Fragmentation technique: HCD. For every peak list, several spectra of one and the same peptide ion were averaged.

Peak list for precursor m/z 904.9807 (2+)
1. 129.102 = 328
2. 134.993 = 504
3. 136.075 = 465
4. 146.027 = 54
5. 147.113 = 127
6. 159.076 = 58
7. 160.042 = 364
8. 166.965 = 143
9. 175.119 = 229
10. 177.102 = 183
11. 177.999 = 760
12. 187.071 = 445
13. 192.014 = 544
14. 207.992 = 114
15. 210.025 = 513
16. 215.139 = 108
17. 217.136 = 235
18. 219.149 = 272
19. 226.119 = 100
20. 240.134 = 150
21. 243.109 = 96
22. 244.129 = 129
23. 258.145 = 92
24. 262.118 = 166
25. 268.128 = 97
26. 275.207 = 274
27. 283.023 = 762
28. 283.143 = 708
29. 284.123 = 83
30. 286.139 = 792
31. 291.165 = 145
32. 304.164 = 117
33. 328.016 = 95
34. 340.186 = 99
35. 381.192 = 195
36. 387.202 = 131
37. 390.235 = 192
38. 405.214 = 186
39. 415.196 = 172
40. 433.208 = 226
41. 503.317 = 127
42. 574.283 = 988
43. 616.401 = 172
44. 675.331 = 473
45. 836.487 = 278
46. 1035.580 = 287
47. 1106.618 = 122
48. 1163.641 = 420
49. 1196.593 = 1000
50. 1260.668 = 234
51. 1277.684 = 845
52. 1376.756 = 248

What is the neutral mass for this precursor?
1807.947 Da, from (m/z − 1.00728) × 2.

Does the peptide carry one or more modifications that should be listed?
Negative.

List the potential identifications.
EGVFVNGAAQGYLIDKK (99%)

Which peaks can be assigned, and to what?
129.102 y1-H2O
136.075 imm. Y
147.113 y1
159.076 a2
187.071 b2
243.109 NGA internal
258.145 a3
268.128 b3-H2O
275.207 y2
286.139 b3
304.164 GVF internal
390.235 y3
405.214 a4
415.196 b4-H2O
433.208 b4
503.317 y4
616.401 y5
836.487 y7
1035.580 y9
1106.618 y10
1163.641 y11
1260.668 y12-NH3
1277.684 y12
1376.756 y13

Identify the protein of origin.
Glycine betaine/proline betaine-binding periplasmic protein (proX, P0AFM2), residues 106 to 122.

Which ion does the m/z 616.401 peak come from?
m/z 616.401 is labelled y5, which refers to the last 5 residues (LIDKK), charge 1+.

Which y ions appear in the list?
y1, y2, y3, y4, y5, y7, y9, y10, y11, y12 and y13.